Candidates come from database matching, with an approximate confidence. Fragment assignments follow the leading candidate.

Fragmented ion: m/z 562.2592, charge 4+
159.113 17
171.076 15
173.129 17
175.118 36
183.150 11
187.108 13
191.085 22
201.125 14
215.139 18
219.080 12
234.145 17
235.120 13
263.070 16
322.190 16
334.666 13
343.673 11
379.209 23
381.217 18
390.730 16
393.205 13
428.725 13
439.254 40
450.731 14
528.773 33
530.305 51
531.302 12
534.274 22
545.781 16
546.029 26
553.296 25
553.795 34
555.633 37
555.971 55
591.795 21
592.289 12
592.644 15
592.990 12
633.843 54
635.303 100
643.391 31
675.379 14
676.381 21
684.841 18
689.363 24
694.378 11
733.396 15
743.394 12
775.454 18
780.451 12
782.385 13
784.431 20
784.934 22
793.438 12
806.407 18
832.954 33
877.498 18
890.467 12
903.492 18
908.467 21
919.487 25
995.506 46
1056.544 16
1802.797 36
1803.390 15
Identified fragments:
y1	175.118
internal HIA	322.190
y7(2+)	390.730
y8(2+)	439.254
y5	530.305
y10(2+)	534.274
y11(2+)	591.795
y12(2+)	635.303
y6	643.391
y13(2+)	684.841
y7	780.451
y8	877.498
Matches:
1) QM(ox)EKDETVSDCSPHIANIGR - 0.90
Precursor error: -1.2 ppm
Share of listed intensity explained: 27%
Bond coverage: 9 of 19
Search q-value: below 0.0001
Protein match: F-actin-capping protein subunit beta (CAPZB, P47756)
Location: 196-215
Organism: Homo sapiens
Precursor neutral mass: 2245.008 Da
Residues the ladder does not order: Q1-T7, C11-S12, A16-G19
Further peaks fit a co-eluting peptide: KSDVEAIFSK [z=2] - y2 234.145, y3 381.217, y6 694.378, b7 743.394, b8 890.467, y9 995.506

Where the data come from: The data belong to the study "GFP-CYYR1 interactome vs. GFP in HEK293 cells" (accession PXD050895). Taxonomy: Homo sapiens. The study asks which proteins interact with the previously uncharacterised protein CYYR1. HEK293 cells were transfected with GFP-CYYR1 or GFP alone, and lysates were purified on GFP-Trap resin and compared by label-free quantitative proteomics, with five biological replicates per condition. Recorded for this sample: strain: HEK293; material: cell lysate; extract: GFP-Trap affinity pull-down. Digestion protease: trypsin. Acquisition: HCD on Q Exactive HF-X.